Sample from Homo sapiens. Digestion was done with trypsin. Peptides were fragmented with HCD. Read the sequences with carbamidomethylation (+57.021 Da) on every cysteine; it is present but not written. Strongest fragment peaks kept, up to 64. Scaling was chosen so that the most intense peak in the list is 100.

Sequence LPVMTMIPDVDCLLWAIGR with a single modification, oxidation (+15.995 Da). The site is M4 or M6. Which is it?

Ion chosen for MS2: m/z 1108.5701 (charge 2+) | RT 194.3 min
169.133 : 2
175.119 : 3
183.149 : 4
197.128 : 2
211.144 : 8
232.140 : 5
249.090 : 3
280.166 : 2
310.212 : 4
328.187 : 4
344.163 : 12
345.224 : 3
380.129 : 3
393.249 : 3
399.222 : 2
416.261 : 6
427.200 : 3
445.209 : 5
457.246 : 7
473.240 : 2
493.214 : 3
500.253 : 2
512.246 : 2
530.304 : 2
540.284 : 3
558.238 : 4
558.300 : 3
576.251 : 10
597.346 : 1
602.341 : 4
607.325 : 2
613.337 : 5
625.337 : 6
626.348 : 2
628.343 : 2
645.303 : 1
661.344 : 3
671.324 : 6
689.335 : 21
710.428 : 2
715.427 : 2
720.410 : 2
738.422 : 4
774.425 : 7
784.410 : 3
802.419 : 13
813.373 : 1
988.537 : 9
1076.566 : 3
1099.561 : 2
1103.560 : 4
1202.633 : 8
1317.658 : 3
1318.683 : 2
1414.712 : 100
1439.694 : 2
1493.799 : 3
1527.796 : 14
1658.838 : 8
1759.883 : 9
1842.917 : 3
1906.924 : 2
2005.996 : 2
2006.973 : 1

The modification is located at M4, i.e. LPVM[Oxidation]TMIPDVDCLLWAIGR. The evidence from b4 at 457.246, y14 at 1658.838 and y15 at 1759.883 fits M4 and not M6.

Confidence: confident
Matched peaks: y12 at 1414.712, b6 at 689.335, y13 at 1527.796, b7 at 802.419, PVM[Oxidation] internal at 344.163, PVM[Oxidation]TM internal at 576.251, y8 at 988.537, y15 at 1759.883, y14 at 1658.838, b2 at 211.144, y10 at 1202.633, b4 at 457.246, a7 at 774.425, b6-H2O at 671.324, b6-CH4SO at 625.337, y4 at 416.261, y2 at 232.140, PVM[Oxidation]T internal at 445.209, y5 at 602.341, b7-CH4SO at 738.422, a2 at 183.149, b3 at 310.212, y9 at 1103.560, b7-H2O at 784.410, b5 at 558.300, M[Oxidation]TM internal at 380.129, M[Oxidation]T internal at 249.090, y1 at 175.119, y16-CH4SO at 1842.917, a6 at 661.344, M[Oxidation]TMI internal at 493.214, y3 at 345.224, b5-H2O at 540.284, b4-CH4SO at 393.249, p-CH4SO^2 at 1076.566, y11 at 1317.658, PV-CO internal at 169.133, PV internal at 197.128, y6 at 715.427, y16 at 1906.924, p-H2O^2 at 1099.561, y17 at 2005.996, a5 at 530.304